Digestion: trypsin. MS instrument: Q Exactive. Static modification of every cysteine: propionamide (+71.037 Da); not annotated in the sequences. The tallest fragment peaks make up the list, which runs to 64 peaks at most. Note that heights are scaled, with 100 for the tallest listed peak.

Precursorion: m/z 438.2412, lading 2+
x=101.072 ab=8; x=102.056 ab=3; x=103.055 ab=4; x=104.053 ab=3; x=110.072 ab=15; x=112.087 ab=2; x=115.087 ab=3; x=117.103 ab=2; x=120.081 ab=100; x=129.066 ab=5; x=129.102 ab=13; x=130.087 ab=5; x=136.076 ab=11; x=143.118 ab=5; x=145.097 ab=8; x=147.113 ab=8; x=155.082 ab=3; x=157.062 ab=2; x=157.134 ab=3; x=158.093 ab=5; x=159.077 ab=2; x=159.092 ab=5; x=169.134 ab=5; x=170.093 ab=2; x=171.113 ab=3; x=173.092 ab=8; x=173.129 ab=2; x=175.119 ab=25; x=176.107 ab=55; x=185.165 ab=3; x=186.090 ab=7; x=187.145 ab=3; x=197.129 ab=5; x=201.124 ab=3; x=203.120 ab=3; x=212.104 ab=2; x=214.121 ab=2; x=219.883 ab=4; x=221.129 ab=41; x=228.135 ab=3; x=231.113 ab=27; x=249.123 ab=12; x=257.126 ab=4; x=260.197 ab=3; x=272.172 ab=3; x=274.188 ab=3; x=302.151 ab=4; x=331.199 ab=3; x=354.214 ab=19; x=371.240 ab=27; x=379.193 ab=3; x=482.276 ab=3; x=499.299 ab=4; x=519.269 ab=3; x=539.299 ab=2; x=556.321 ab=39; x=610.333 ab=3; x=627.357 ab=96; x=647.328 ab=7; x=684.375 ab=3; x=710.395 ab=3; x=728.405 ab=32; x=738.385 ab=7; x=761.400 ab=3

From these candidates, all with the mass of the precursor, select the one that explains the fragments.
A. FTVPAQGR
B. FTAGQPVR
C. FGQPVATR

B, that is, FTAGQPVR. Matched b and y ions by option: 4 for A, 8 for B and 3 for C.

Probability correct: 99%
Identified fragments: 101.072 -> imm. Q, 112.087 -> imm. R-NH3, 120.081 -> imm. F, 129.066 -> internal-AG, 145.097 -> internal-TA-CO, 155.082 -> internal-TA-H2O, 158.093 -> y1-NH3+, 169.134 -> internal-PV-CO, 173.092 -> internal-TA, 175.119 -> y1+, 197.129 -> internal-PV, 221.129 -> a2+, 231.113 -> b2-H2O+, 249.123 -> b2+, 257.126 -> internal-AGQ, 274.188 -> y2+, 302.151 -> b3-H2O+, 354.214 -> y3-NH3+, 371.240 -> y3+, 482.276 -> y4-NH3+, 499.299 -> y4+, 539.299 -> y5-NH3+, 556.321 -> y5+, 610.333 -> y6-NH3+, 627.357 -> y6+, 710.395 -> y7-H2O+, 728.405 -> y7+